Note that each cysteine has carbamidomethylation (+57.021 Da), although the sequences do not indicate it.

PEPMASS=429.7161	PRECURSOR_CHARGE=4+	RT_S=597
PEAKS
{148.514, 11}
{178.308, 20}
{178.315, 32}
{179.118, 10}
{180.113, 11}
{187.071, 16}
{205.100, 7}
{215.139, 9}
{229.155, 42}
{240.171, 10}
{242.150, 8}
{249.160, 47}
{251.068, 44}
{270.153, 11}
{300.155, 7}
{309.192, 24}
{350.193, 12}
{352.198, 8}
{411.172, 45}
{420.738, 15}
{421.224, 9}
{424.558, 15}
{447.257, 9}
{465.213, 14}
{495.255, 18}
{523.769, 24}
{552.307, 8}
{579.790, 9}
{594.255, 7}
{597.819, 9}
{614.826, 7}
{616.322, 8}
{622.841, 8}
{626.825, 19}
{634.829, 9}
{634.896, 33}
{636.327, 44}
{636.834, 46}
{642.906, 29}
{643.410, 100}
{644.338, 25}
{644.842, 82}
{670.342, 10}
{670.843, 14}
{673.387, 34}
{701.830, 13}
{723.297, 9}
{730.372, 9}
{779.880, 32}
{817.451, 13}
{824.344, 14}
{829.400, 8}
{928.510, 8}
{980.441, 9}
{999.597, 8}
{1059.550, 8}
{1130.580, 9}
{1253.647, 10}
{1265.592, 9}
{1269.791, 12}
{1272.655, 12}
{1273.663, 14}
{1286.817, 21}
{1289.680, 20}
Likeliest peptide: TMQSEETRVWHRR - 0.90
Calculated mass: 1714.8322 Da | Cleavages seen: 10 of 12 | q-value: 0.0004 | From protein: Calcium/calmodulin-dependent protein kinase type II subunit delta (CAMK2D, Q13557) | Residues the ladder does not order: T1-M2, V9-W10
Peak labels: 205.10: a2 | 447.26: z6^2 | 465.21: c4 | 495.26: y11^3 | 594.26: c5 | 626.83: z9^2 | 634.83: y9^2 | 670.34: z10^2 | 670.84: z10^2 M+1 | 701.83: c11^2 | 723.30: c6 | 779.88: c12^2 | 824.34: c7 | 980.44: c8 | 1253.65: z9+H | 1265.59: c10

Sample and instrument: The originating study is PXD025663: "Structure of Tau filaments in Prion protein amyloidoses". The specimen is from Homo sapiens. Digestion was done with trypsin. Fragment spectra were generated by EThcD and measured on Orbitrap Fusion Lumos.